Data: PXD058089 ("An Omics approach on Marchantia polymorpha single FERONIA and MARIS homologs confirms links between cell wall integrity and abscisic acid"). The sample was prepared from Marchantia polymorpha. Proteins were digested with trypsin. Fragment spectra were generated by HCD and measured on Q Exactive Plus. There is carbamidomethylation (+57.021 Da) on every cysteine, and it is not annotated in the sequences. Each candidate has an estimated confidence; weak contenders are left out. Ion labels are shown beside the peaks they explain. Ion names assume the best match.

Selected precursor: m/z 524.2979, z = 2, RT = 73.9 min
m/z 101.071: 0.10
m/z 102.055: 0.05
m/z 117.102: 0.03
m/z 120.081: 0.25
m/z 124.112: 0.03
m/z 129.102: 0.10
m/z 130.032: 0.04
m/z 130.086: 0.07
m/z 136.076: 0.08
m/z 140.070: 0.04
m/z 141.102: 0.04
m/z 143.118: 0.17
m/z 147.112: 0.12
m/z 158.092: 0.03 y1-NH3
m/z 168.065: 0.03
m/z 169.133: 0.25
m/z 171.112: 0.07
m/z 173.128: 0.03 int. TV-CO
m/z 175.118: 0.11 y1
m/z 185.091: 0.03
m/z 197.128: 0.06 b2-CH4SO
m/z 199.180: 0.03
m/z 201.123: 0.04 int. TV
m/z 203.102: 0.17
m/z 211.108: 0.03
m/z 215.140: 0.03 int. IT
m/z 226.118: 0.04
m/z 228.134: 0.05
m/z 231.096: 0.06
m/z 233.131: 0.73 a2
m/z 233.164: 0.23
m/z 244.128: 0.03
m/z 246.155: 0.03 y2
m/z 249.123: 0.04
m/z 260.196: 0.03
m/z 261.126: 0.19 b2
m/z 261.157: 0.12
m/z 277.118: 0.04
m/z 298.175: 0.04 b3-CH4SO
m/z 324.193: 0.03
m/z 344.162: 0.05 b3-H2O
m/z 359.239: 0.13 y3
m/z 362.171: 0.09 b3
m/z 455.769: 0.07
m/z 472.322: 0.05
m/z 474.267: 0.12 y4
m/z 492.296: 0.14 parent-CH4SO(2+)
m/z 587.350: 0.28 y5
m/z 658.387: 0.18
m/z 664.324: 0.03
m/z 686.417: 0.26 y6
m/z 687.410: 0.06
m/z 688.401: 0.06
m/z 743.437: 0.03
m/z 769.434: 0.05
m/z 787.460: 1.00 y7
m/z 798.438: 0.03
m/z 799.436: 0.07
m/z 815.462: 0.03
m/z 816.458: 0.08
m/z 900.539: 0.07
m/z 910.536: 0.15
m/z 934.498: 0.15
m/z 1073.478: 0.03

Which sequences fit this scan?
1) M[Oxidation]ITVIDLAR (0.99)

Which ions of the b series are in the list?
b2 and b3.

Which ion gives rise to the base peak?
m/z: 787.460 | Ion: y7 | Description: the last 7 residues (TVIDLAR), charge 1+

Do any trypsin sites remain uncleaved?
None.

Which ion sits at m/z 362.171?
The peak at m/z 362.171 belongs to b3, i.e. the first 3 residues (MIT), charge 1+.